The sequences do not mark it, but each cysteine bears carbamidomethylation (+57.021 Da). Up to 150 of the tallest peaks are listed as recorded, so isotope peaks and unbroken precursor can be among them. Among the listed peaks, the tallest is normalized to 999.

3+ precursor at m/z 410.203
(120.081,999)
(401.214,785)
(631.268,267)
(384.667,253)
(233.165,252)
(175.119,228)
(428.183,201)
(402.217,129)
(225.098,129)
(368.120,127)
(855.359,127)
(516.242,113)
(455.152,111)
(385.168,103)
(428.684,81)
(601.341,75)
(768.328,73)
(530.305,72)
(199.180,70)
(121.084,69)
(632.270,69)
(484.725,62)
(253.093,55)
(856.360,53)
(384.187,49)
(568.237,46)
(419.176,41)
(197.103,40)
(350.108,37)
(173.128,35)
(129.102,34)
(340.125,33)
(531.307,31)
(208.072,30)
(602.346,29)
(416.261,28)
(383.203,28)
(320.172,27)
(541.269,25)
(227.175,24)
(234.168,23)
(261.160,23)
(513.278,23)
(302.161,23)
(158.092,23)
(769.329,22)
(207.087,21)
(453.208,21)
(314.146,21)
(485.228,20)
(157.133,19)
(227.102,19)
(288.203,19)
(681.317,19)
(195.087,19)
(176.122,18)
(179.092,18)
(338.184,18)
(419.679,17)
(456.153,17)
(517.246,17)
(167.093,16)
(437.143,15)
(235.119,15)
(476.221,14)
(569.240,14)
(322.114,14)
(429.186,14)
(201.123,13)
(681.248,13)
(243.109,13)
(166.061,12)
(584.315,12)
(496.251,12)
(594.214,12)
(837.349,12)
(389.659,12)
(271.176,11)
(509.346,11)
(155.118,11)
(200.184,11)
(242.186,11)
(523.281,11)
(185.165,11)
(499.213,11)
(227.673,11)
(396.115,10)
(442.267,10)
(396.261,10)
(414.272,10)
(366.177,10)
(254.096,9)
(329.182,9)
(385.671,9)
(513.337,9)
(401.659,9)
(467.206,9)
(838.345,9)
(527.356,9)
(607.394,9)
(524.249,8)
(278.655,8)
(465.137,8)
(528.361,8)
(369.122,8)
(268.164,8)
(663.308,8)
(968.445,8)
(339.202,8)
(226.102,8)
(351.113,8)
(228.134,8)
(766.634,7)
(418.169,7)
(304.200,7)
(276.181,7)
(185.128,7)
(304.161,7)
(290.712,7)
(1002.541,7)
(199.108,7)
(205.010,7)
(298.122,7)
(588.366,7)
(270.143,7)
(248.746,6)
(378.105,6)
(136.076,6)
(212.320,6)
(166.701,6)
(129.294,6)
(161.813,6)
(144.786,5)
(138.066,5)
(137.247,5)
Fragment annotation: 175.12 [y(1)], 304.16 [y(2)], 401.21 [y(3)], 516.24 [y(4)], 631.27 [y(5)], 768.33 [y(6)], 384.67 [y(6)²⁺], 855.36 [y(7)], 428.18 [y(7)²⁺], 968.45 [y(8)], 484.73 [y(8)²⁺], 541.27 [y(9)²⁺], 261.16 [b(2)], 158.09 [y(1)-NH3], 383.20 [y(3)-H2O], 384.19 [y(3)-NH3], 499.21 [y(4)-NH3], 837.35 [y(7)-H2O], 419.18 [y(7)-H2O²⁺], 233.17 [a(2)], 173.13 [internal LS-CO], 197.10 [internal SH-CO], 199.11 [internal PE-CO], 199.18 [internal LL-CO], 201.12 [internal LS], 207.09 [internal SH-H2O], 225.10 [internal SH], 227.10 [internal PE], 227.18 [internal LL], 253.09 [internal HD], 320.17 [internal LSH-H2O], 322.11 [internal SHD-H2O], 338.18 [internal LSH], 340.13 [internal SHD], 368.12 [internal HDD], 453.21 [internal LSHD], 455.15 [internal SHDD], 120.08 [F immonium], 121.08 [F immonium iso1], 176.12 [y(1) iso1], 200.18 [internal LL-CO iso1], 226.10 [internal SH iso1], 234.17 [a(2) iso1], 254.10 [internal HD iso1], 369.12 [internal HDD iso1], 385.17 [y(6)²⁺ iso1], 385.67 [y(6)²⁺ iso2], 402.22 [y(3) iso1], 419.68 [y(7)-H2O²⁺ iso1], 428.68 [y(7)²⁺ iso1], 429.19 [y(7)²⁺ iso2], 456.15 [internal SHDD iso1], 485.23 [y(8)²⁺ iso1], 517.25 [y(4) iso1], 632.27 [y(5) iso1], 769.33 [y(6) iso1], 838.35 [y(7)-H2O iso1], 856.36 [y(7) iso1]
Likeliest peptide: FLLSHDDPER (prob. 0.99)
Modifications: none; Chemical formula: C54H81N15O18; Matched intensity: 82%; Backbone bonds with an ion: 9 of 9; Observed mass: 1227.587 Da
Further peaks fit a co-eluting peptide: LKAITVANQIR/3 at m/z 409.59, with 242.19 [b(2)], 288.20 [y(2)], 416.26 [y(3)], 527.36 [b(5)], 530.31 [y(4)], 601.34 [y(5)]

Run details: The sample was digested using trypsin. Measurements were performed with Orbitrap Fusion as the instrument.